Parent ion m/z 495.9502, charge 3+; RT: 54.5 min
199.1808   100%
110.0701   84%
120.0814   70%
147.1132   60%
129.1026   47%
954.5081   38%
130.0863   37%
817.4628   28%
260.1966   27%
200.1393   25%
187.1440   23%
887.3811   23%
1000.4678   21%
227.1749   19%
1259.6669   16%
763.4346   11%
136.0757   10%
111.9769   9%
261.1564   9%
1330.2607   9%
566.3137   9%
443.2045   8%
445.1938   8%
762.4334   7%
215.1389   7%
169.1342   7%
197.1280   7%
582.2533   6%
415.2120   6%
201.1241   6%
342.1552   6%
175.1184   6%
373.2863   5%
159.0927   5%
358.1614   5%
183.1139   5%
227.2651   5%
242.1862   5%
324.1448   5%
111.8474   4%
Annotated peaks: immonium H at 110.0701, immonium F at 120.0814, y1-H2O at 129.1026, y1-NH3 at 130.0863, y1 at 147.1132, int SI-H2O at 183.1139, y3²⁺ at 187.1440, int IT-H2O at 197.1280, a2 at 199.1808, int SI at 201.1241, int IT at 215.1389, b2 at 227.1749, y2-H2O at 242.1862, y2 at 260.1966, int GFH at 342.1552, int IDE at 358.1614, y3 at 373.2863, int TGFH at 443.2045, int SIDE at 445.1938, y7 at 817.4628, y8 at 954.5081, y11 at 1259.6669
Sequences that fit:
* IITGFHSIDEILK [99%]
Elemental formula: C69H112N16O20
Calculated mass: 1484.8239 Da
Mass error: +3.3 ppm
Explained intensity: 77%
Backbone bonds with an ion: 6 of 12
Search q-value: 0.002
Order taken from the database: T3-F5, S7-E10

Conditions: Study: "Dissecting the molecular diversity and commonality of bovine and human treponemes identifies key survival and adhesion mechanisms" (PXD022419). The sample: organism: Treponema pedis; material: cell pellet. The proteins underwent trypsin digestion. MS/MS acquired on Q Exactive.